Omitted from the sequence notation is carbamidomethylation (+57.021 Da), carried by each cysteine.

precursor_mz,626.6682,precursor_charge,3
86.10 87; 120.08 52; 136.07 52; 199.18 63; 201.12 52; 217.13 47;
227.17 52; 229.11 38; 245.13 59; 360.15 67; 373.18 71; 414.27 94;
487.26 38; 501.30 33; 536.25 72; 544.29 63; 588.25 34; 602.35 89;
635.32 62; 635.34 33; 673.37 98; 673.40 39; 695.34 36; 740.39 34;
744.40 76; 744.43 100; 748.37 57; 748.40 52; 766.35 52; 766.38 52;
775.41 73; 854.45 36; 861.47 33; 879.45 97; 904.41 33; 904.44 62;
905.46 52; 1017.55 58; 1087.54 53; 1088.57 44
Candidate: ILPFQYVLCAATSPAVK [99%]
Modifications: only the fixed ones; Monoisotopic mass: 1877.0121 Da; Share of listed intensity explained: 42%; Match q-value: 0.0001; From protein: Alpha-globin transcription factor CP2 (TFCP2, Q12800); Location: 64-80; Species: Homo sapiens; Measured neutral mass: 1876.983 Da
Fragment annotation:
414.27: y_4
501.30: y_5
602.35: y_6
673.40: y_7
744.43: y_8
904.44: y_9
1017.55: y_10
227.17: b_2
744.40: b_6-H2O
199.18: a_2
635.32: int PFQYV
748.40: int PFQYVL
86.10: imm. L/I
120.08: imm. F
136.07: imm. Y

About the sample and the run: Taxonomy: Homo sapiens. Sample conditions: strain: 201B7 induced pluripotent stem cell line (passage 32); material: cell lysate tryptic digest. Digestion was done with trypsin. What were the spectra measured on? TripleTOF 5600.